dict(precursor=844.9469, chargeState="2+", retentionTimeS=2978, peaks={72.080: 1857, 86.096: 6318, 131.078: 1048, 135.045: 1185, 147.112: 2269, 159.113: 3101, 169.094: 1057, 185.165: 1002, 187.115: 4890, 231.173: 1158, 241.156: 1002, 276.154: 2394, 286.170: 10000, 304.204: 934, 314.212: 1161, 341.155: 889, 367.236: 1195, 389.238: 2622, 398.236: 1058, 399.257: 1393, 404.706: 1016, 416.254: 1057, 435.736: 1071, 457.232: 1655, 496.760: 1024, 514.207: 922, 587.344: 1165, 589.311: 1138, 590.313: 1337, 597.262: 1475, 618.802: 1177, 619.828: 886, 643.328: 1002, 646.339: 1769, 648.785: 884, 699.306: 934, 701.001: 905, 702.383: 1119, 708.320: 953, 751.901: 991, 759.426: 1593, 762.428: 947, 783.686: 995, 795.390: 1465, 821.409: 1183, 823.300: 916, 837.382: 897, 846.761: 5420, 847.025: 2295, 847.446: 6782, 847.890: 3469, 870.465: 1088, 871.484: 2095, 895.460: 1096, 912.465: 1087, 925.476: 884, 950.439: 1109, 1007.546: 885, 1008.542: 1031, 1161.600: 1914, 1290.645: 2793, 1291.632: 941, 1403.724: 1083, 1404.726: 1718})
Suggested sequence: SVVIEDSLSIGEALEK
How sure: near certain, 99%
Next best: none
Monoisotopic mass: 1687.8880 Da | Error: -5.2 ppm | Intensity explained: 32% | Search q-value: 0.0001 | From protein: Nitrite reductase [NAD(P)H] large subunit (nirB, G4SVJ2) | Taxon: Methylotuvimicrobium alcaliphilum | Measured neutral mass: 1687.879 Da | Order taken from the database: S1-V2, S7-S9, E12-A13
Annotation: imm. L/I = 86.096, a2 = 159.113, y12 = 1290.645, y3 = 389.238, y2 = 276.154, y1 = 147.112, y11 = 1161.600, imm. V = 72.080, y6 = 646.339, y13 M+1 = 1404.726, y7 = 759.426, b4 = 399.257, y5 = 589.311, b9-H2O = 912.465, y13 = 1403.724, b2-H2O = 169.094, b6 = 643.328, y14++ = 751.901

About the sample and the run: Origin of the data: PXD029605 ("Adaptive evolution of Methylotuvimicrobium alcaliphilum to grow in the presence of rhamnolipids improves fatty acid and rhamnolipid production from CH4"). The biological source of the sample is Methylotuvimicrobium alcaliphilum 20Z. Sample details: material: cells; medium: Pi medium with methane. The enzyme used for digestion was trypsin. Spectra were acquired on 6550 iFunnel Q-TOF LC/MS.